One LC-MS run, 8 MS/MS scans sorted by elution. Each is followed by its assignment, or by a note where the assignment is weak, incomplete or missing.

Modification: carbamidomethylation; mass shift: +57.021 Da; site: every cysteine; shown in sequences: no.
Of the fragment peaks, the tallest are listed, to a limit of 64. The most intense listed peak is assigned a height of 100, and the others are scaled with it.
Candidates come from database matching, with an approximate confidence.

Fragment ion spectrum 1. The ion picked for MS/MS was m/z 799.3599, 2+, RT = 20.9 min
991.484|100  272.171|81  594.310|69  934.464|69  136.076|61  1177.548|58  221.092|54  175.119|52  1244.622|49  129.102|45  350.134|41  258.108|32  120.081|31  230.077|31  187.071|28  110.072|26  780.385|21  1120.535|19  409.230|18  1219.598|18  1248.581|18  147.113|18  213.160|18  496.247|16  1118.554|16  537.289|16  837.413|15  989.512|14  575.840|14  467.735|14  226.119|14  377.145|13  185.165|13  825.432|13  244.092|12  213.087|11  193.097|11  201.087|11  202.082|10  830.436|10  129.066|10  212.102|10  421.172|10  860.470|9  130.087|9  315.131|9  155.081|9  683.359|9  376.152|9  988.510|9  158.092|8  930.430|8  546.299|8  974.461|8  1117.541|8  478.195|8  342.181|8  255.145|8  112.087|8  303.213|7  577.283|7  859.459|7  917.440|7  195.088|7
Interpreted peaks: 175.119 y(1) | 272.171 y(2) | 409.230 y(3) | 537.289 y(5) | 594.310 y(6) | 780.385 y(7) | 837.413 y(8) | 934.464 y(9) | 467.735 y(9)++ | 991.484 y(10) | 496.247 y(10)++ | 1120.535 y(11) | 1177.548 y(12) | 1248.581 y(13) | 221.092 b(2) | 350.134 b(3) | 421.172 b(4) | 478.195 b(5) | 158.092 y(1)-NH3 | 255.145 y(2)-NH3 | 577.283 y(6)-NH3 | 917.440 y(9)-NH3 | 974.461 y(10)-NH3 | 193.097 a(2) | 129.066 int AG | 155.081 int GP | 187.071 int GE | 201.087 int EA | 212.102 int GPG | 244.092 int GEG | 258.108 int GEA | 315.131 int GEAG | 110.072 H immonium | 112.087 R-NH3 immonium | 136.076 Y immonium
Match: YGEAGEGPGWGGAHPR
Conf.: 0.99
Chemical formula: C70H96N22O22
Precursor mass error: -1.1 ppm

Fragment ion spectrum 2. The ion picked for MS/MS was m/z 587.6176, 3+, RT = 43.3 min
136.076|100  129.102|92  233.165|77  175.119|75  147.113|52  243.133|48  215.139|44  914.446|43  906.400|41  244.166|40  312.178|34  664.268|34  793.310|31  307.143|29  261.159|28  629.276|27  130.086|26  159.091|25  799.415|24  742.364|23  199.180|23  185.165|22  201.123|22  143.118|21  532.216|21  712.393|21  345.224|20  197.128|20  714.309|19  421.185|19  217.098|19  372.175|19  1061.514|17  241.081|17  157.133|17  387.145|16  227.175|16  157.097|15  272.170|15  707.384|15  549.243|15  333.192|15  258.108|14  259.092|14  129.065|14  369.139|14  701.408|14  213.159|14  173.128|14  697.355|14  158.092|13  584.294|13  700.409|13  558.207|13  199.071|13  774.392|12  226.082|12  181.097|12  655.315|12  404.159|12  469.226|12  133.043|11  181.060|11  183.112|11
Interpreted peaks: 147.113 y(1) | 307.143 y(2) | 421.185 y(3) | 549.243 y(4) | 664.268 y(5) | 793.310 y(6) | 906.400 y(7) | 243.133 b(2) | 372.175 b(3) | 629.276 b(5) | 742.364 b(6) | 129.102 y(1)-H2O | 130.086 y(1)-NH3 | 404.159 y(3)-NH3 | 532.216 y(4)-NH3 | 215.139 a(2) | 133.043 C(cam) immonium
Match: LEEEQIILEDQNCK
Conf.: 0.99
Chemical formula: C73H121N19O29S
Precursor mass error: +0.6 ppm

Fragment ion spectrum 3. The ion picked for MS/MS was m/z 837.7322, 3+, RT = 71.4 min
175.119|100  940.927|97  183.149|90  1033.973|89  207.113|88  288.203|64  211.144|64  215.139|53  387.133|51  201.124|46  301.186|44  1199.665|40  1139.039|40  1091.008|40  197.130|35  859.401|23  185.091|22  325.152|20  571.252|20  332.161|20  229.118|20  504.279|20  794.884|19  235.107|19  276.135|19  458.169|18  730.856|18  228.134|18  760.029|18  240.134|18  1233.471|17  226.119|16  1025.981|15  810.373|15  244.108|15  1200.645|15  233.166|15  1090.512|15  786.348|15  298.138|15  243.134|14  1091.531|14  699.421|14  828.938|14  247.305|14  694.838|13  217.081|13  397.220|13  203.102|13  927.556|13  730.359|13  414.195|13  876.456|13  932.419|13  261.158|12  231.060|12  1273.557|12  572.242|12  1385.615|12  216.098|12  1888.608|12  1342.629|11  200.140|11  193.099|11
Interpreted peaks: 175.119 y(1) | 694.838 y(11)++ | 730.359 y(12)++ | 794.884 y(13)++ | 859.401 y(14)++ | 940.927 y(15)++ | 1033.973 y(16)++ | 1090.512 y(17)++ | 1139.039 y(18)++ | 235.107 b(2) | 332.161 b(3) | 932.419 y(15)-NH3++ | 207.113 a(2) | 397.220 int PLW | 730.856 y(12)++ iso1
Match: SFPLWYEEALKDEEERAQDR
Conf.: 0.90
Chemical formula: C111H163N29O38
Precursor mass error: +1.3 ppm

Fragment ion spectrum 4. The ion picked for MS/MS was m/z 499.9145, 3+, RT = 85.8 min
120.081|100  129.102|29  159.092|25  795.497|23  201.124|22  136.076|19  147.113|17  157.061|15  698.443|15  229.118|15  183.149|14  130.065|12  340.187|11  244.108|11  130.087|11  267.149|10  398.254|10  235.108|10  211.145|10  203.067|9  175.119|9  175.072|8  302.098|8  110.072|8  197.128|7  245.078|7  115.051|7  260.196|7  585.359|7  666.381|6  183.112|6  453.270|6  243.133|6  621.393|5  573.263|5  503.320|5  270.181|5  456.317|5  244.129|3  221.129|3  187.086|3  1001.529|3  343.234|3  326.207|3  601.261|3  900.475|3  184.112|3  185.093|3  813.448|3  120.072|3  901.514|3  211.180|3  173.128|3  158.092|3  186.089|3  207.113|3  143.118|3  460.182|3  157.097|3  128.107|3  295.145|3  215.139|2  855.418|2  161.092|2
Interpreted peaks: 147.113 y(1) | 260.196 y(2) | 503.320 y(4) | 666.381 y(5) | 813.448 y(6) | 900.475 y(7) | 1001.529 y(8) | 203.067 b(2) | 129.102 y(1)-H2O | 130.087 y(1)-NH3 | 175.072 a(2) | 120.081 F immonium | 136.076 Y immonium
Match: SDFFTSFYDKLK
Conf.: 0.99
Chemical formula: C72H100N14O21
Precursor mass error: +1.9 ppm

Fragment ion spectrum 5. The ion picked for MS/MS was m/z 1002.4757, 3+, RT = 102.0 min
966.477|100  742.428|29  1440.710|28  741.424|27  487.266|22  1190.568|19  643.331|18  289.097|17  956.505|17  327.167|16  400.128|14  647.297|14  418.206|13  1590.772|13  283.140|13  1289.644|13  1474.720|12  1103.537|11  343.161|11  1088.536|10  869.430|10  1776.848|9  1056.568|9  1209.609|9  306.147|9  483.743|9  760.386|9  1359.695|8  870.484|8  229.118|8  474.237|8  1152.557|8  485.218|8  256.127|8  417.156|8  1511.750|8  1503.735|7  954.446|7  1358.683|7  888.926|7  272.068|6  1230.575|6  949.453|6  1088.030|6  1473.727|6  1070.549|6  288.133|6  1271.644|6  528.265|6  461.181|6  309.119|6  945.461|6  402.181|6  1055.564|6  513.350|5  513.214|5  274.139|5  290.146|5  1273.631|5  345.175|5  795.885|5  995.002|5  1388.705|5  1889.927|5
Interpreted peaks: 643.331 y(5) | 869.430 y(7) | 966.477 y(8) | 483.743 y(8)++ | 1103.537 y(9) | 1190.568 y(10) | 1289.644 y(11) | 1388.705 y(12) | 1503.735 y(13) | 1590.772 y(14) | 795.885 y(14)++ | 1776.848 y(15) | 888.926 y(15)++ | 1889.927 y(16) | 945.461 y(16)++ | 995.002 y(17)++ | 1088.030 y(19)++ | 1152.557 y(20)++ | 461.181 b(4) | 949.453 y(8)-NH3 | 283.140 b(3)-H2O | 402.181 int CQL | 417.156 int QCQ | 1088.536 y(19)++ iso1
Match: ATQCQLEADVLWSDVVSHPPEGPWQR
Conf.: 0.99
Chemical formula: C132H197N37O42S
Precursor mass error: -2.8 ppm

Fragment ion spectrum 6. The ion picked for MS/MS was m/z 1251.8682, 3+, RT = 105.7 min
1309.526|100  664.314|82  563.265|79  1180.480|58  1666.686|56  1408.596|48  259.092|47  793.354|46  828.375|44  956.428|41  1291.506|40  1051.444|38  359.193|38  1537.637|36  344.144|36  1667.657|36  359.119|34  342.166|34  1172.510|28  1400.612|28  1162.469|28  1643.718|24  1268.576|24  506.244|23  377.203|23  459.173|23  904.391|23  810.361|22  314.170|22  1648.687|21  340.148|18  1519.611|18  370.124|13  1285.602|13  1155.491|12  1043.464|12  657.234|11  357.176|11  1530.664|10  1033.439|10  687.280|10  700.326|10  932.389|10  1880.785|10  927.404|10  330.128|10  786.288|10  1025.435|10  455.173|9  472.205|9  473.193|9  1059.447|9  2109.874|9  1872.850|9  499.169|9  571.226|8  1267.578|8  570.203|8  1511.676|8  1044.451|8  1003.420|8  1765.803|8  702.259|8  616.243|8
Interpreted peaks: 377.203 y(3) | 506.244 y(4) | 563.265 y(5) | 664.314 y(6) | 793.354 y(7) | 1051.444 y(9) | 1180.480 y(10) | 1408.596 y(12) | 1537.637 y(13) | 1059.447 b(18)++ | 359.193 y(3)-H2O | 904.391 y(8)-H2O | 1033.439 y(9)-H2O | 1162.469 y(10)-H2O | 1519.611 y(13)-H2O | 330.128 int DDV | 344.144 int DID | 357.176 int LDQ | 359.119 int DQD | 459.173 int DLDD | 472.205 int LDQD
Match: (ac)-MADIDNKEQSELDQDLDDVEEVEEEETGEETK
Conf.: 0.50
Lower-ranked matches: MADIDNK(ac)EQSELDQDLDDVEEVEEEETGEETK (0.40)
These differ only in where the modification sits.

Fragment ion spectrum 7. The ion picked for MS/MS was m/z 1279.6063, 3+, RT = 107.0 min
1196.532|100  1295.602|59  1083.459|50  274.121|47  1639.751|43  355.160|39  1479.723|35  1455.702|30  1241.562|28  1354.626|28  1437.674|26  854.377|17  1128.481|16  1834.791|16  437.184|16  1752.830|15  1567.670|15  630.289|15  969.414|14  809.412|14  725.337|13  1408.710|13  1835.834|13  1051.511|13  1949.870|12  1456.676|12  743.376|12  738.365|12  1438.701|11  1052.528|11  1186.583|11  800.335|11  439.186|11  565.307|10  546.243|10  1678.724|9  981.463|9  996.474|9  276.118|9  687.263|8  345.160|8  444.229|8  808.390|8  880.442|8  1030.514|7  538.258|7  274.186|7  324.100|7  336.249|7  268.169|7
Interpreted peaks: 274.186 y(2) | 565.307 y(4) | 725.337 y(5) | 854.377 y(6) | 969.414 y(7) | 1083.459 y(8) | 1196.532 y(9) | 1295.602 y(10) | 1408.710 y(11) | 1479.723 y(12) | 1639.751 y(13) | 1752.830 y(14) | 1128.481 b(9) | 1241.562 b(10) | 1354.626 b(11) | 1455.702 b(12) | 1437.674 b(12)-H2O | 274.121 int LC | 324.100 int CY | 345.160 int LCA | 355.160 int QEP | 444.229 int CALV | 630.289 int PEQFQ | 743.376 int PEQFQL | 800.335 int PCYHEI
Match: LAQEPCYHEIITPEQFQLCALVINDECYQVR
Conf.: 0.99
Chemical formula: C168H258N44O53S3
Precursor mass error: -1.0 ppm

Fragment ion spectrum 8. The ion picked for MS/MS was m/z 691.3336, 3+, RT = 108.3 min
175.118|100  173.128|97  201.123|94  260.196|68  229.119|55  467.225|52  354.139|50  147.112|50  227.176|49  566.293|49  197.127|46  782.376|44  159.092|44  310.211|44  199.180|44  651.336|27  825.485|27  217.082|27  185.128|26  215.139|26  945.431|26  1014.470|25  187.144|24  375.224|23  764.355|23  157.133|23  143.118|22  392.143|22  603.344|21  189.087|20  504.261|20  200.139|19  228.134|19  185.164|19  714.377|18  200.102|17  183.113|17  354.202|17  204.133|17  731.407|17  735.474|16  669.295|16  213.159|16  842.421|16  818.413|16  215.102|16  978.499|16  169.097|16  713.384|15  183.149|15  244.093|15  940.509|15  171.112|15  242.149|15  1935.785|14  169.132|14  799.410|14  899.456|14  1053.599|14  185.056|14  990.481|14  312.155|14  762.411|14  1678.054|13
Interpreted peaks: 147.112 y(1) | 260.196 y(2) | 375.224 y(3) | 504.261 y(4) | 651.336 y(5) | 899.456 y(7) | 1014.470 y(8) | 217.082 b(2) | 354.139 b(3) | 467.225 b(4) | 566.293 b(5) | 782.376 b(7) | 945.431 b(8) | 764.355 b(7)-H2O | 189.087 a(2) | 392.143 int FED
Match: SEHIVSEYIDTFFEDLK
Conf.: 0.99
Chemical formula: C95H138N20O32
Precursor mass error: +0.2 ppm

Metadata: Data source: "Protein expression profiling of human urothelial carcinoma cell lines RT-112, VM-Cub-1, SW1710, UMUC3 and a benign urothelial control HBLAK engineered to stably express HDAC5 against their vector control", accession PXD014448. This sample is of Homo sapiens origin. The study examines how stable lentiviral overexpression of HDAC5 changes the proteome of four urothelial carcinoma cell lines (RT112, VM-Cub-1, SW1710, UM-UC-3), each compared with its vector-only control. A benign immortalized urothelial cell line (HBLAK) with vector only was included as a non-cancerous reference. Proteolytic enzyme: trypsin. The fragmentation method was HCD, and the measurements were made on Q Exactive.